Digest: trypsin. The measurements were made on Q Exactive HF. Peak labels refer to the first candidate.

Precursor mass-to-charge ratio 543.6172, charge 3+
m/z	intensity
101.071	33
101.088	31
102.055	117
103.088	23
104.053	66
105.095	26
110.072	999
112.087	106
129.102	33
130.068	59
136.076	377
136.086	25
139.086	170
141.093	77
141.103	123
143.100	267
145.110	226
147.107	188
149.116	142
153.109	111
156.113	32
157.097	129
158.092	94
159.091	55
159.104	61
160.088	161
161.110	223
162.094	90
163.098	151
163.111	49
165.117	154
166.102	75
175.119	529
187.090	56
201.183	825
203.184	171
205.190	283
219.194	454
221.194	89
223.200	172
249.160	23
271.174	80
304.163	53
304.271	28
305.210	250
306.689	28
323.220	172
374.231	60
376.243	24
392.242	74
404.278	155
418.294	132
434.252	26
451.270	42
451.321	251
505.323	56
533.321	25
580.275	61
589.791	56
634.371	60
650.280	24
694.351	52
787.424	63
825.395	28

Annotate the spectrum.
175.119 (y1) | 136.076 (immonium Y) | 305.210 (tag ion) | 418.294 (b1) | 102.055 (immonium E) | 112.087 (immonium R-NH3) | 158.092 (y1-NH3) | 271.174 (y2-NH3) | 104.053 (immonium M) | 787.424 (b4-NH3) | 505.323 (a2) | 589.791 (b7 2+) | 694.351 (y5) | 451.270 (y3) | 825.395 (y6) | 533.321 (b2)

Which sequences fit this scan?
* [iTRAQ8plex]-LDRDMNEYIR: near certain

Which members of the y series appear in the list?
y1, y3, y5 and y6.

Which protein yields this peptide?
NADH dehydrogenase [ubiquinone] 1 subunit C2 (A0A3Q1GPI8), residues 76 to 85.

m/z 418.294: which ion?
m/z 418.294 is b1: the first residue (L), charge 1+.